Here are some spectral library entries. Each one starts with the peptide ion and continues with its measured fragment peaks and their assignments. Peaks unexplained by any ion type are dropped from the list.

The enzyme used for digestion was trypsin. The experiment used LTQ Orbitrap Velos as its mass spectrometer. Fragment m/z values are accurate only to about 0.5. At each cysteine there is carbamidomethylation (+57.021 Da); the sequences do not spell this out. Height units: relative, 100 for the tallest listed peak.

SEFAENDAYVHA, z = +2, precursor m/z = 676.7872
BEGIN PEAKS
#1 (364.15 18) [b3]
#2 (435.20 16) [b4]
#3 (489.26 55) [y4]
#4 (564.23 18) [b5]
#5 (568.83 100) [y10++]
#6 (789.29 56) [y7]
#7 (793.17 13) [b7]
#8 (847.26 17) [b8-NH3]
#9 (864.34 22) [b8]
#10 (918.36 51) [y8]
#11 (919.35 16) [y8 isotope]
#12 (989.36 42) [y9]
#13 (990.39 14) [y9 isotope]
#14 (1136.39 33) [y10]
END PEAKS
Match probability: 99%